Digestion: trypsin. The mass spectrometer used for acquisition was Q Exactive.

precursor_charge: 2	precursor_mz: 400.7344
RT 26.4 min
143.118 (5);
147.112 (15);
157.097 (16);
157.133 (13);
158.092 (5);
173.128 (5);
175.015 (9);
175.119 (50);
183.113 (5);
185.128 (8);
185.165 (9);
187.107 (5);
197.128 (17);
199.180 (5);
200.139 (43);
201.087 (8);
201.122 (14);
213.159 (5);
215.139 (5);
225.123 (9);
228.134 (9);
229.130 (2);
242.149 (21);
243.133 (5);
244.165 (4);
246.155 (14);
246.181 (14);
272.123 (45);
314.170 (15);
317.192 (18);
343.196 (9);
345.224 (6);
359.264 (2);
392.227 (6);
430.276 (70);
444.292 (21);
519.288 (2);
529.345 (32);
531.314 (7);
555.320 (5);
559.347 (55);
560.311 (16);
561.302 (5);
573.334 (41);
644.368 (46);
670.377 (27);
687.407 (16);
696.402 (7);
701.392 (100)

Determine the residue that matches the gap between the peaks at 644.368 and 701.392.
The residue matching the gap of 57.024 is glycine (G), residue mass 57.021.

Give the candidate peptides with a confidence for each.
VGDVLAAR
Estimated confidence: 0.99

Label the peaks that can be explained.
b_2 = 157.097, int LA-CO = 157.133, y_1-NH3 = 158.092, y_1 = 175.119, int LA = 185.128, int VL-CO = 185.165, int VL = 213.159, y_2-NH3 = 229.130, y_2 = 246.155, b_3 = 272.123, y_3 = 317.192, y_4 = 430.276, y_5 = 529.345, y_6 = 644.368, y_7 = 701.392

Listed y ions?
y1, y2, y3, y4, y5, y6 and y7.